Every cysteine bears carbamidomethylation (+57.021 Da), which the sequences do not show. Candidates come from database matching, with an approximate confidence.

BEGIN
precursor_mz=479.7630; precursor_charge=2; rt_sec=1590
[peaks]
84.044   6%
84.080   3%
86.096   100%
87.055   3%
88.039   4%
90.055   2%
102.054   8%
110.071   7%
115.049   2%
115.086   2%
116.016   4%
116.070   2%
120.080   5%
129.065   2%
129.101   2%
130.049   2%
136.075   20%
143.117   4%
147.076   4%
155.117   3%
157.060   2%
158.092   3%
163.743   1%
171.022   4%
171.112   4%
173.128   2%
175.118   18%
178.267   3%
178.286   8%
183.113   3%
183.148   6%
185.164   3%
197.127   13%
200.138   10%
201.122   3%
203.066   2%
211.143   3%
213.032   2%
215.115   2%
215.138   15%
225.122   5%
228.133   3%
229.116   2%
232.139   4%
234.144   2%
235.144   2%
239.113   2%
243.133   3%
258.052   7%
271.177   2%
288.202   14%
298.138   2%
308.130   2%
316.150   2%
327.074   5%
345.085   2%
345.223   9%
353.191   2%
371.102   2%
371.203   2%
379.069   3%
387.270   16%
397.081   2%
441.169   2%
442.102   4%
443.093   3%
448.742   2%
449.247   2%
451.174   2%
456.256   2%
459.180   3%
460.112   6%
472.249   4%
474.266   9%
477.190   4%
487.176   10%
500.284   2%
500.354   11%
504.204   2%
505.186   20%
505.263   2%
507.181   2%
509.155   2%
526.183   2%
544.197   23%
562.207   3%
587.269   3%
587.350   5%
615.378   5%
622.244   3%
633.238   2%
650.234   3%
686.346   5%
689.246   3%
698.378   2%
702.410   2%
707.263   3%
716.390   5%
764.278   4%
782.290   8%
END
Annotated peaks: 86.096 (imm. L/I), 175.118 (y1), 215.138 (a2), 345.223 (y3), 474.266 (y4), 102.054 (a1), 84.044 (imm. E-H2O), 225.122 (b2-H2O), 716.390 (y6), 587.350 (y5), 232.139 (y2), 158.092 (y1-NH3), 243.133 (b2), 215.115 (y2-NH3), 456.256 (y4-H2O), 698.378 (y6-H2O)
Rank 1: ELELELGR
Probability correct: 95%
Other candidates: nothing close
Mods: none; Monoisotopic mass: 957.5131 Da; Mass error: -1.7 ppm; Explained intensity: 35%; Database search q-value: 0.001; Protein match: Plectin (PLEC, Q15149); Location: 2080-2087; Species: Homo sapiens; Measured neutral mass: 957.511 Da; Cleavage: one end was not made by the enzyme; Order not shown by the fragments: E1-L2

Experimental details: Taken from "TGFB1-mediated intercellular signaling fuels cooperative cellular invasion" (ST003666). This one is from Homo sapiens. Conditioned media from leader and follower cultures; label-free LC-MS/MS proteomics on Orbitrap Fusion Lumos, searched against human UniProtKB/Swiss-Prot. Recorded for this sample: material: conditioned medium; strain: follower subpopulation. Protease for the digest: trypsin. Note that the data were acquired on Thermo Orbitrap Fusion Lumos Tribrid with HCD fragmentation.